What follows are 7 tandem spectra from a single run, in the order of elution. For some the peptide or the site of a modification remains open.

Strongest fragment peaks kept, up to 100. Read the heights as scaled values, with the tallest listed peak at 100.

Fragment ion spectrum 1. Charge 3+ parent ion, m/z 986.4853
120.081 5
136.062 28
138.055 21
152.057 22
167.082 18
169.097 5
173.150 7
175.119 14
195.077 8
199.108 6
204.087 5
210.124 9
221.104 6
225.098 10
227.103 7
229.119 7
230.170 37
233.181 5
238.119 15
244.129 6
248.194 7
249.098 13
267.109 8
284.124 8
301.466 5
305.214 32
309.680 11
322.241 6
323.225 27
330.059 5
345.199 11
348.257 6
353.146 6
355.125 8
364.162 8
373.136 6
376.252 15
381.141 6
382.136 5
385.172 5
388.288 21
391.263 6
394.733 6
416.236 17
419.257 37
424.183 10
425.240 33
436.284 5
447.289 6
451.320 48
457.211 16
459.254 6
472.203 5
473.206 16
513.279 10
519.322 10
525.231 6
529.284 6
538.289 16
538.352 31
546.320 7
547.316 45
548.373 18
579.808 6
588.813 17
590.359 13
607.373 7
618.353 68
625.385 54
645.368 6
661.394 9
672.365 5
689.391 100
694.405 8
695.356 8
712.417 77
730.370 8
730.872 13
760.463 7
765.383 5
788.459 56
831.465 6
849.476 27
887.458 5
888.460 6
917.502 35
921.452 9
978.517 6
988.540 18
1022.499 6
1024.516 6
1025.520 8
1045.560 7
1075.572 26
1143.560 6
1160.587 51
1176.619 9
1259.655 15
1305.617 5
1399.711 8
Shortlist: {"(+304.21)-NQAAVEAGDVAS(+79.97)PADTPEHSSSK(+304.21) as its M+1 isotope": "90%"}
Modifications: a TMTpro tag on the N-terminus, phosphorylation on S12 and a TMTpro tag on K23
Elemental formula: C108[13C]14H197N30[15N]4O48P
Monoisotopic mass: 2955.4108 Da
From protein: Proliferation marker protein Ki-67 (Mki67, E9PVX6)
Fragment ions: internal PA at 169.097, internal TP at 199.108, internal HS at 225.098, internal PE at 227.103, internal VE at 229.119, internal EH-H2O at 249.098, internal EH at 267.109, internal PAD at 284.124, cleaved tag at 305.214, internal PEH at 364.162, internal EAGD at 373.136, internal PADT at 385.172, a1 at 391.263, y5-H2O^2 at 416.236, b1 at 419.257, y5^2 at 425.240, y1 at 451.320, a2 at 519.322, y7-H2O^2 at 529.284, y7^2 at 538.289, y2 at 538.352, b2 at 547.316, y8-H2O^2 at 579.808, y8^2 at 588.813, a3 at 590.359, y3-H2O at 607.373, b3 at 618.353, y3 at 625.385, a4 at 661.394, b4-NH3 at 672.365, b4 at 689.391, y4-H2O at 694.405, y4 at 712.417, y11^2 at 730.370, y11^2 isotope at 730.872, a5 at 760.463, b5 at 788.459, y5-H2O at 831.465, y5 at 849.476, b6 at 917.502, y6 at 978.517, b7 at 988.540, b8 at 1045.560, y7 at 1075.572, b9-NH3 at 1143.560, b9 at 1160.587, y8 at 1176.619, b10 at 1259.655, b12-H3PO4 at 1399.711

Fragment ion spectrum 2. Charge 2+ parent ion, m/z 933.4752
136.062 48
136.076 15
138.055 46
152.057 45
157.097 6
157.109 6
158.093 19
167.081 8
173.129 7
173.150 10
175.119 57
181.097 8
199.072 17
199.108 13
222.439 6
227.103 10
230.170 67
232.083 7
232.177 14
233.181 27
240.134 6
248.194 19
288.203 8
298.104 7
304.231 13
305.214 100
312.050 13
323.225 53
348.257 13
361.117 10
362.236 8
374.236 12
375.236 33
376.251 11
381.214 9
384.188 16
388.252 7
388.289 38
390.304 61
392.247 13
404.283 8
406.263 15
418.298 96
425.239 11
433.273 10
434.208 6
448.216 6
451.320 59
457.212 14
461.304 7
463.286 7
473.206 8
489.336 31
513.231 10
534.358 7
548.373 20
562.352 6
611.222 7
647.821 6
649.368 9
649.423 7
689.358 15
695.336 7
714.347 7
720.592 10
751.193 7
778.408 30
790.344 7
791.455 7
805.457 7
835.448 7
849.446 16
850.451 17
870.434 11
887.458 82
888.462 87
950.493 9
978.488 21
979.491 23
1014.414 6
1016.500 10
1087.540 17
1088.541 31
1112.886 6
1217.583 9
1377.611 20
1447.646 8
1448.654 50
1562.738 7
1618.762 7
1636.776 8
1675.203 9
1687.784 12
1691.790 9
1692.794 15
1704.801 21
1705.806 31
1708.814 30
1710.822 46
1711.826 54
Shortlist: {"(+304.21)-LAC(+57.02)EAEPTGQESLR as its M+1 isotope": "99%"}
Modifications: a TMTpro tag on the N-terminus and carbamidomethylation on C3
Elemental formula: C71[13C]7H130N20[15N]2O28S
Monoisotopic mass: 1863.9321 Da
From protein: Integrin alpha-D (Itgad, Q3V0T4)
Fragment ions: y1-H2O at 157.109, y1-NH3 at 158.093, y1 at 175.119, y2 at 288.203, cleaved tag at 305.214, internal AC(+57.02)E at 361.117, y3 at 375.236, internal PTGQ at 384.188, a1 at 390.304, b1 at 418.298, b2 at 489.336, internal PTGQE at 513.231, b3 at 649.368, y6 at 689.358, b4 at 778.408, b5 at 849.446, b5 isotope at 850.451, y8-NH3 at 870.434, y8 at 887.458, y8 isotope at 888.462, a6 at 950.493, b6 at 978.488, b6 isotope at 979.491, y9 at 1016.500, y10 at 1087.540, y10 isotope at 1088.541, y13 at 1447.646, y13 isotope at 1448.654

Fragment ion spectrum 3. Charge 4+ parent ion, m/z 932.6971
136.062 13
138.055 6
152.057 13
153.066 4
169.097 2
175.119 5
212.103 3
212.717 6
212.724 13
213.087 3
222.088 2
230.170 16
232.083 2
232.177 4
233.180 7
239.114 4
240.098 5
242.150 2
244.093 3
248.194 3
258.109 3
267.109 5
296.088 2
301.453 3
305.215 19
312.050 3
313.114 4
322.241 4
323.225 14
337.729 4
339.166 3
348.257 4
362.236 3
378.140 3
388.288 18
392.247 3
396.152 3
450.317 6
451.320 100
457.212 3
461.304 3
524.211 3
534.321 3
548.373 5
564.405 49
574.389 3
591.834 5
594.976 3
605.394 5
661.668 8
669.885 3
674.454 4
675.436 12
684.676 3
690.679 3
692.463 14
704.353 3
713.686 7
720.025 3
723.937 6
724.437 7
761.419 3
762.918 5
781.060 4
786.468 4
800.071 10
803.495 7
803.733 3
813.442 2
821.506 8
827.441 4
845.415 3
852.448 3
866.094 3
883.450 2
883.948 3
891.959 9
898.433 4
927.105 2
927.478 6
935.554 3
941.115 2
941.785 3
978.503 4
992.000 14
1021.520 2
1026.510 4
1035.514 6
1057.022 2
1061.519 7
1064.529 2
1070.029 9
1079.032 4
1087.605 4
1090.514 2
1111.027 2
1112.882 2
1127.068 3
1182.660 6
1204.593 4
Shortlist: {"(+304.21)-SK(+304.21)NEDRGEEEAESSIS(+79.97)S(+79.97)TSNEQLK(+304.21) as its M+1 isotope": "10%", "(+304.21)-SK(+304.21)NEDRGEEEAESSIS(+79.97)STS(+79.97)NEQLK(+304.21) as its M+1 isotope": "10%", "(+304.21)-SK(+304.21)NEDRGEEEAESSISS(+79.97)TS(+79.97)NEQLK(+304.21) as its M+1 isotope": "10%", "(+304.21)-SK(+304.21)NEDRGEEEAESS(+79.97)ISS(+79.97)TSNEQLK(+304.21) as its M+1 isotope": "10%"}
Too few site-determining ions to place the modification firmly.
Fragment ions (best match): internal EQ-H2O at 240.098, internal QL at 242.150, internal NE at 244.093, internal EQ at 258.109, cleaved tag at 305.215, b1 at 392.247, y1 at 451.320, b4^2 at 534.321, y2 at 564.405, b5^2 at 591.834, b10^3 at 594.976, b12^3 at 661.668, b6^2 at 669.885, y3-H2O at 674.454, y3-NH3 at 675.436, b13^3 at 690.679, y3 at 692.463, b8^2 at 762.918, y4-H2O at 803.495, y4 at 821.506, b9^2 at 827.441, b10-NH3^2 at 883.450, b10-NH3^2 isotope at 883.948, b10^2 at 891.959, b11^2 at 927.478, y5 at 935.554, b12^2 at 992.000, b13-H2O^2 at 1026.510, b13^2 at 1035.514, b14-H2O^2 at 1070.029, b14^2 at 1079.032, b15-NH3^2 at 1127.068, b5 at 1182.660

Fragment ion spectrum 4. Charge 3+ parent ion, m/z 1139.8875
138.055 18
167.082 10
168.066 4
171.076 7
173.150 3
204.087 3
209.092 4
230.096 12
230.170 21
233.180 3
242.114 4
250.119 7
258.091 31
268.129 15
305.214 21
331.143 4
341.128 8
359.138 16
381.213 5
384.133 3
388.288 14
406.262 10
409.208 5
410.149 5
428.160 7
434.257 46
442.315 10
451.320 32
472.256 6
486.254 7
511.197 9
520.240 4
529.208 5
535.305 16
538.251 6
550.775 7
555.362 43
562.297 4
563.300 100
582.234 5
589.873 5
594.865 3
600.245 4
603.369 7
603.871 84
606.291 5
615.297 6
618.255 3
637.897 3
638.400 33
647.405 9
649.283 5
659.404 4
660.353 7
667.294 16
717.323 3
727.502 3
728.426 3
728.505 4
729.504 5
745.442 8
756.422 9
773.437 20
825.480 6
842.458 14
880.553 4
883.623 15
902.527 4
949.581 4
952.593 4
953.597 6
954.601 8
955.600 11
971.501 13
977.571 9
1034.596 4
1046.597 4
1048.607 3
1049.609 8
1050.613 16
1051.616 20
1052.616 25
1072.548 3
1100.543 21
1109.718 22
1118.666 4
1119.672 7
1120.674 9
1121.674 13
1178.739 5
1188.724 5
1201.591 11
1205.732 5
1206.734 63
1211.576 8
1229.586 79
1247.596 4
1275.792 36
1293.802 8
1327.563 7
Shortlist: {"(+304.21)-EEPLS(+79.97)EEEPC(+57.02)TSTAVPS(+79.97)PEK(+304.21)K(+304.21) as its M+1 isotope": "90%"}
Modifications: a TMTpro tag on the N-terminus, phosphorylation on S5, carbamidomethylation on C10, phosphorylation on S17, a TMTpro tag on K20 and a TMTpro tag on K21
Elemental formula: C122[13C]21H235N27[15N]6O55P2S
Monoisotopic mass: 3415.6329 Da
From protein: Nucleolar protein 58 (Nop58, Q6DFW4)
Fragment ions: internal PC(+57.02)-CO at 230.096, internal PC(+57.02) at 258.091, cleaved tag at 305.214, internal PC(+57.02)T-H2O at 341.128, internal PC(+57.02)T at 359.138, a1 at 406.262, b1 at 434.257, y2^2 at 442.315, y1 at 451.320, a2 at 535.305, y4^2 at 555.362, b2 at 563.300, y5-H3PO4^2 at 589.873, internal PC(+57.02)TSTA at 618.255, y6-H3PO4^2 at 638.400, internal PEK(+304.21) at 659.404, b3 at 660.353, a4 at 745.442, b4 at 773.437, b5-H3PO4 at 842.458, y2 at 883.623, b6-H3PO4 at 971.501, b7-H3PO4 at 1100.543, y4 at 1109.718, y5-H3PO4 at 1178.739, b8-H3PO4 at 1229.586, y6-H3PO4 at 1275.792, b8 at 1327.563

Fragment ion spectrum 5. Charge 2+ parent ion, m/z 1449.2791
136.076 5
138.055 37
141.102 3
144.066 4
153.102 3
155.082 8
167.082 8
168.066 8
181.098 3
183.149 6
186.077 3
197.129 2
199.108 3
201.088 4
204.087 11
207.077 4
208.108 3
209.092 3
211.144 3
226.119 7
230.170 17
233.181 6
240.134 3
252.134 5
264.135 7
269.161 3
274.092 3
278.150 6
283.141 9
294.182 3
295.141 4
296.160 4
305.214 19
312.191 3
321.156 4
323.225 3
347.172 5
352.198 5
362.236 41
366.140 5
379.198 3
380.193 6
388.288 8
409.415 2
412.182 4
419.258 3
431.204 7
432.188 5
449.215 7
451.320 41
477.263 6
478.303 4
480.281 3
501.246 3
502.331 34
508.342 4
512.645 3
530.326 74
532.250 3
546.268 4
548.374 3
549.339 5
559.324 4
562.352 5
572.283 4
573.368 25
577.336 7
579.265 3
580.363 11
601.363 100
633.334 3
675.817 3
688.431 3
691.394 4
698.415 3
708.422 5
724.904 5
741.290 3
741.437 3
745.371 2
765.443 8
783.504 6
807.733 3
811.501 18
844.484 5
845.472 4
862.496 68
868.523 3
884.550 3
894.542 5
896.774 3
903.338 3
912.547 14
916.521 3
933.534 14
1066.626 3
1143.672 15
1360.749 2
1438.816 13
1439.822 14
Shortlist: {"(+304.21)-GPAAPLTPGPQS(+79.97)PPTPLAPGQEK(+304.21) as its M+1 isotope": "98%"}
Modifications: a TMTpro tag on the N-terminus, phosphorylation on S12 and a TMTpro tag on K23
Elemental formula: C115[13C]14H209N28[15N]4O40P
Monoisotopic mass: 2895.5393 Da
From protein: Deformed epidermal autoregulatory factor 1 homolog (Deaf1, Q9Z1T5)
Fragment ions: internal PG at 155.082, internal TP-H2O at 181.098, internal PL-CO at 183.149, internal TP at 199.108, internal PL at 211.144, internal PQ at 226.119, internal PAA at 240.134, internal PGP at 252.134, internal PPT-H2O at 278.150, internal GPQ at 283.141, internal PLT-H2O at 294.182, internal PPT at 296.160, cleaved tag at 305.214, internal PLT at 312.191, b1 at 362.236, internal PGPQ at 380.193, internal PGQE at 412.182, y1 at 451.320, internal PTPLA at 480.281, a3 at 502.331, b3 at 530.326, y2-H2O at 562.352, a4 at 573.368, internal PPTPLA at 577.336, y2 at 580.363, b4 at 601.363, y3-NH3 at 691.394, b5 at 698.415, y3 at 708.422, y4 at 765.443, a6 at 783.504, b6 at 811.501, y5-H2O at 844.484, y5-NH3 at 845.472, y5 at 862.496, a7 at 884.550, b7-H2O at 894.542, b7 at 912.547, y6 at 933.534, b9 at 1066.626, y8 at 1143.672, b12-H3PO4 at 1360.749, y11 at 1438.816, y11 isotope at 1439.822

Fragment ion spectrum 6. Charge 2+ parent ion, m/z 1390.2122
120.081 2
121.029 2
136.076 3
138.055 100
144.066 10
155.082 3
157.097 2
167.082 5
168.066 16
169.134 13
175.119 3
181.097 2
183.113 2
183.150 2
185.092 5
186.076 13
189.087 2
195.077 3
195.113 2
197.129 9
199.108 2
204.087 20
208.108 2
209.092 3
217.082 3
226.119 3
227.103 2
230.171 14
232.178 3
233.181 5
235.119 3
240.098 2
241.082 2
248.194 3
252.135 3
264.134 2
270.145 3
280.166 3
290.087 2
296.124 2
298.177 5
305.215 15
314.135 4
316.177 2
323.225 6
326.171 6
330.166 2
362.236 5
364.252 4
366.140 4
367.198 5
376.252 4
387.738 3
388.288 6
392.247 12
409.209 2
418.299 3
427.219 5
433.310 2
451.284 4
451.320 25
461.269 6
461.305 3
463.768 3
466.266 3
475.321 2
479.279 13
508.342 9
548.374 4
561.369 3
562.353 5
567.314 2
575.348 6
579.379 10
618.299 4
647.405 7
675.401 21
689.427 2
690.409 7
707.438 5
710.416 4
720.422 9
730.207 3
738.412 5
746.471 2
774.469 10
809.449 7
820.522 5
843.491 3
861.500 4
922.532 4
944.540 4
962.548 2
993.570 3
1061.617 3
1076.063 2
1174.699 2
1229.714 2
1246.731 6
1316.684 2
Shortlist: {"(+304.21)-GVNYALAPGSQTSDLS(+79.97)LPDGK(+304.21) as its M+1 isotope": "35%", "(+304.21)-GVNYALAPGSQTS(+79.97)DLSLPDGK(+304.21) as its M+1 isotope": "25%", "(+304.21)-GVNYALAPGSQT(+79.97)SDLSLPDGK(+304.21) as its M+1 isotope": "15%", "(+304.21)-GVNYALAPGS(+79.97)QTSDLSLPDGK(+304.21) as its M+1 isotope": "10%"}
Too few site-determining ions to place the modification firmly.
Fragment ions (best match): imm. Y at 136.076, cleaved tag at 305.215, b1 at 362.236, a2 at 433.310, y1 at 451.320, b2 at 461.305, y2 at 508.342, b3 at 575.348, a4 at 710.416, y4 at 720.422, b4 at 738.412, b5 at 809.449, b6 at 922.532, b7 at 993.570

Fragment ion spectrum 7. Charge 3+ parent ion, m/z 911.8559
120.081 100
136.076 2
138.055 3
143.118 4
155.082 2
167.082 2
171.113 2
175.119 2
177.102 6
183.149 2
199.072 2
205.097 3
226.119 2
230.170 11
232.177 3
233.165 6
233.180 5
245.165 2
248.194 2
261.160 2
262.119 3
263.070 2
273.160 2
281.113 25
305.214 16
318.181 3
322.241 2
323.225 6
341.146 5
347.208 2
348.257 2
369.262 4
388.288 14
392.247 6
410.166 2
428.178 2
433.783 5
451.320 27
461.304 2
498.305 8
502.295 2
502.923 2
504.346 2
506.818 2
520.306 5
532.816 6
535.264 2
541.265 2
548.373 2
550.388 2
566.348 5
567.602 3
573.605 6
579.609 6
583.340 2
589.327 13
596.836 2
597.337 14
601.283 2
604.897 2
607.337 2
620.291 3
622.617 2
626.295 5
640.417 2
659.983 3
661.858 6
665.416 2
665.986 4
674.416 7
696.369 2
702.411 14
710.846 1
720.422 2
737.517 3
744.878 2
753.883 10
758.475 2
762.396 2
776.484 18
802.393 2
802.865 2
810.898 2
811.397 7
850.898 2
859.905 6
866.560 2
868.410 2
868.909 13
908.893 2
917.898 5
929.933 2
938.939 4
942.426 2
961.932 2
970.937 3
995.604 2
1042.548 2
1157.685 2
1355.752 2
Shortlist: {"(+304.21)-SQSLPGADS(+79.97)LLAK(+304.21)PIDK(+304.21) as its M+1 isotope": "90%", "(+304.21)-SQS(+79.97)LPGADSLLAK(+304.21)PIDK(+304.21) as its M+1 isotope": "10%"}
Too few site-determining ions to place the modification firmly.
Modifications: a TMTpro tag on the N-terminus, phosphorylation on S9, a TMTpro tag on K13 and a TMTpro tag on K17
Elemental formula: C100[13C]21H206N23[15N]6O38P
Monoisotopic mass: 2731.5343 Da
From protein: Transformation/transcription domain-associated protein (Trrap, Q80YV3)
Fragment ions (best match): cleaved tag at 305.214, b1 at 392.247, y1 at 451.320, b2-H2O at 502.295, b2 at 520.306, y2 at 566.348, b3-H2O at 589.327, y5^2 at 604.897, b3 at 607.337, y6^2 at 640.417, b4-H2O at 702.411, b4 at 720.422, y4-H2O at 758.475, y4 at 776.484, b8-H2O at 1042.548, b11-H3PO4 at 1355.752

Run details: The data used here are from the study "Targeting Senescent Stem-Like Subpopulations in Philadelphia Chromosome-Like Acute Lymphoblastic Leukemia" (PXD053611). Biological source: Mus musculus. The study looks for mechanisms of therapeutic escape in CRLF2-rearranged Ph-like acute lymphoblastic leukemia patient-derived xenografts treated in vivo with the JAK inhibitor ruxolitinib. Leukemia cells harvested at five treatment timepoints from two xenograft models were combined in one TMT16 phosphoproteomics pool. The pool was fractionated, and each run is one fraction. Sample details: run type: fraction series; material: leukemia cells from xenograft; health: CRLF2-rearranged Ph-like B-cell acute lymphoblastic leukemia; treatment: ruxolitinib in vivo; extract: TiO2 phosphopeptide enrichment; mixed channels: ruxolitinib 0, 3, 7, 28, 56 days in two xenograft models; fraction: 17. Proteins were cut into peptides with trypsin. MS/MS on Q Exactive HF, fragmentation by HCD.